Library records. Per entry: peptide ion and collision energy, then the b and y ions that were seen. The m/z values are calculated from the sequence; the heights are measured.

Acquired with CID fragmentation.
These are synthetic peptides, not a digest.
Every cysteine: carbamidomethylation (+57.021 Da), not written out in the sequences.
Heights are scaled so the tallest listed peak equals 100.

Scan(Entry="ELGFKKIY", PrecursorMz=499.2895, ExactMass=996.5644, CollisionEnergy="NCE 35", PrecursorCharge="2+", mz=np.array([182.081, 243.134, 288.163, 295.165, 378.226, 408.753, 423.260, 434.768, 551.355, 703.414, 755.445, 816.498]), intensity=np.array([83, 42, 33, 25, 58, 58, 17, 100, 25, 25, 100, 75]), ion=["y1", "b2", "b5 2+", "y2", "y6 2+", "b7 2+", "y3", "y7 2+", "y4", "b6", "y6", "b7"])

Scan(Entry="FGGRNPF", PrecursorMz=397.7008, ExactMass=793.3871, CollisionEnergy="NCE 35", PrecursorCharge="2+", mz=np.array([166.086, 205.097, 262.119, 263.139, 266.635, 295.656, 315.161, 324.167, 377.182, 418.220, 532.263, 533.283, 590.305, 629.315, 647.326]), intensity=np.array([27, 33, 4, 75, 4, 2, 31, 10, 10, 10, 88, 27, 85, 6, 100]), ion=["y1", "b2", "b3", "y2", "b5 2+", "y5 2+", "b6 2+", "y6 2+", "y3", "b4", "b5", "y4", "y5", "b6", "y6"])

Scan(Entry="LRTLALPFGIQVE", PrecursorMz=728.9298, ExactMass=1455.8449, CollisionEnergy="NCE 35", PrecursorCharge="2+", mz=np.array([247.129, 375.187, 485.298, 488.271, 541.840, 545.293, 555.361, 605.869, 655.403, 668.445, 672.388, 789.414, 902.498, 912.567, 969.588, 973.535, 1082.672, 1086.619, 1187.667, 1210.731]), intensity=np.array([3, 5, 4, 2, 4, 2, 12, 15, 62, 100, 3, 78, 10, 9, 5, 3, 31, 1, 2, 15]), ion=["y2", "y3", "b9 2+", "y4", "b10 2+", "y5", "b5", "b11 2+", "b12 2+", "b6", "y12 2+", "y7", "y8", "b8", "b9", "y9", "b10", "y10", "y11", "b11"])

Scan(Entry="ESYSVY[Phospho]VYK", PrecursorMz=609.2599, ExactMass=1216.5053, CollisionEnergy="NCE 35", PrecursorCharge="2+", mz=np.array([217.082, 310.176, 380.145, 409.245, 419.691, 467.177, 501.223, 544.739, 566.246, 652.274, 751.343, 838.375, 908.344, 1001.438, 1071.407]), intensity=np.array([1, 13, 2, 13, 7, 1, 30, 2, 2, 100, 28, 66, 1, 7, 2]), ion=["b2", "y2", "b3", "y3", "y6 2+", "b4", "y7 2+", "y8 2+", "b5", "y4", "y5", "y6", "b7", "y7", "b8"])

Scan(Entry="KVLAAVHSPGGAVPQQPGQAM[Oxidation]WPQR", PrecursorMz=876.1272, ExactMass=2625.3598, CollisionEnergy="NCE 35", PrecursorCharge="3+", mz=np.array([400.230, 543.761, 544.814, 582.397, 586.310, 594.348, 607.790, 642.875, 706.904, 719.456, 720.346, 733.345, 769.880, 770.933, 804.382, 805.399, 806.488, 819.460, 833.910, 847.970, 862.420, 903.541, 910.947, 912.000, 932.441, 947.518, 954.463, 960.562, 989.462, 1021.036, 1022.992, 1072.526, 1086.515, 1088.621, 1114.076, 1143.563, 1187.690, 1200.105, 1214.573, 1226.631, 1249.640, 1412.801, 1439.685, 1540.859]), intensity=np.array([6, 13, 8, 2, 5, 20, 2, 1, 3, 4, 100, 3, 3, 49, 6, 4, 7, 2, 2, 5, 2, 1, 7, 6, 2, 2, 4, 2, 2, 5, 7, 1, 39, 11, 10, 2, 57, 3, 5, 2, 2, 2, 12, 4]), ion=["y3", "y9 2+", "b12 2+", "b6", "y4", "b13 2+", "y10 2+", "b14 2+", "b15 2+", "b7", "y12 2+", "y5", "y13 2+", "b16 2+", "y6", "y14 2+", "b8", "b17 2+", "y15 2+", "b18 2+", "y16 2+", "b9", "y17 2+", "b19 2+", "y7", "b20 2+", "y18 2+", "b10", "y8", "b21 2+", "y19 2+", "y20 2+", "y9", "b12", "b22 2+", "y22 2+", "b13", "y23 2+", "y10", "b24 2+", "y24 2+", "b15", "y12", "b16"])

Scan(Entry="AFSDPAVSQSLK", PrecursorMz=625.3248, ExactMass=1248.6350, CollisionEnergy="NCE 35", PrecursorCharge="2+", mz=np.array([219.113, 306.145, 347.229, 415.243, 421.172, 472.756, 475.287, 516.272, 518.225, 562.320, 589.262, 661.388, 688.330, 732.425, 775.362, 829.478, 903.421, 944.505, 990.453, 1031.537, 1103.537]), intensity=np.array([10, 4, 5, 14, 30, 2, 5, 9, 2, 18, 13, 7, 13, 3, 5, 100, 6, 10, 2, 32, 3]), ion=["b2", "b3", "y3", "y8 2+", "b4", "y9 2+", "y4", "y10 2+", "b5", "y5", "b6", "y6", "b7", "y7", "b8", "y8", "b9", "y9", "b10", "y10", "b11"])

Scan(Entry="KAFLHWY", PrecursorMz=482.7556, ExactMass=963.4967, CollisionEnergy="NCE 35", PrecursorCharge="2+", mz=np.array([182.081, 200.139, 299.179, 347.208, 368.160, 383.190, 392.219, 460.292, 505.219, 597.351, 618.303, 765.372, 783.430, 836.409]), intensity=np.array([10, 3, 4, 2, 36, 17, 42, 17, 15, 100, 6, 24, 13, 47]), ion=["y1", "b2", "b5 2+", "b3", "y2", "y5 2+", "b6 2+", "b4", "y3", "b5", "y4", "y5", "b6", "y6"])

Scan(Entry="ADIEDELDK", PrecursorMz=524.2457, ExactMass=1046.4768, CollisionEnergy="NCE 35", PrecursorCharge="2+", mz=np.array([187.071, 262.140, 300.155, 310.150, 375.224, 429.198, 431.214, 488.727, 504.266, 544.225, 619.293, 673.268, 748.336, 786.352, 861.420, 901.379, 976.447]), intensity=np.array([12, 10, 16, 2, 7, 20, 73, 14, 76, 6, 65, 18, 100, 9, 59, 8, 5]), ion=["b2", "y2", "b3", "y5 2+", "y3", "b4", "y7 2+", "y8 2+", "y4", "b5", "y5", "b6", "y6", "b7", "y7", "b8", "y8"])

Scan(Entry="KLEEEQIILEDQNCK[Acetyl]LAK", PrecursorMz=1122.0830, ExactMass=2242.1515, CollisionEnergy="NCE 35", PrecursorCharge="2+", mz=np.array([331.234, 371.229, 500.271, 501.340, 574.274, 613.337, 629.314, 630.816, 661.370, 734.880, 743.900, 757.373, 775.413, 791.902, 870.457, 871.917, 872.451, 903.472, 936.972, 956.970, 983.541, 1001.494, 1013.512, 1018.499, 1049.030, 1058.036, 1096.625, 1147.541, 1225.667, 1260.625, 1340.694, 1373.709, 1468.753, 1486.793, 1582.796, 1614.852, 1742.827, 1743.895, 1872.937, 1912.932]), intensity=np.array([2, 2, 5, 5, 6, 4, 17, 5, 6, 2, 4, 12, 12, 2, 42, 26, 4, 37, 4, 9, 65, 9, 7, 42, 9, 58, 39, 47, 36, 100, 31, 65, 7, 22, 5, 12, 2, 9, 4, 4]), ion=["y3", "b3", "b4", "y4", "y9 2+", "b10 2+", "b5", "y10 2+", "y5", "b12 2+", "y12 2+", "b6", "y6", "b13 2+", "b7", "b14 2+", "y14 2+", "y7", "y15 2+", "b15 2+", "b8", "y16 2+", "b16 2+", "y8", "b17 2+", "y17 2+", "b9", "y9", "b10", "y10", "b11", "y11", "b12", "y12", "b13", "y13", "b14", "y14", "y15", "b15"])

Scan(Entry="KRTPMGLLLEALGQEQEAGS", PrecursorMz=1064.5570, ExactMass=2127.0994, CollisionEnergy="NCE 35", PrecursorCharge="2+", mz=np.array([363.151, 386.251, 483.304, 491.210, 570.334, 614.344, 620.252, 662.394, 671.366, 690.905, 748.311, 754.935, 784.450, 805.332, 819.456, 883.485, 897.534, 918.416, 948.006, 983.525, 989.453, 1000.510, 1010.618, 1012.036, 1118.496, 1139.661, 1210.698, 1231.580, 1323.782, 1344.664, 1380.803, 1457.748, 1508.862, 1514.770, 1637.904, 1742.863, 1765.963, 1843.911, 2000.012]), intensity=np.array([1, 4, 1, 5, 2, 9, 3, 2, 5, 2, 5, 6, 23, 18, 17, 39, 36, 19, 59, 99, 30, 14, 58, 70, 8, 88, 53, 9, 100, 5, 24, 2, 27, 4, 26, 9, 3, 4, 1]), ion=["y4", "b3", "b4", "y5", "b10 2+", "b5", "y6", "b12 2+", "b6", "b13 2+", "y7", "b14 2+", "b7", "y8", "b15 2+", "b16 2+", "b8", "y9", "b17 2+", "b18 2+", "y10", "y19 2+", "b9", "b19 2+", "y11", "b10", "b11", "y12", "b12", "y13", "b13", "y14", "b14", "y15", "b15", "y17", "b16", "y18", "y19"])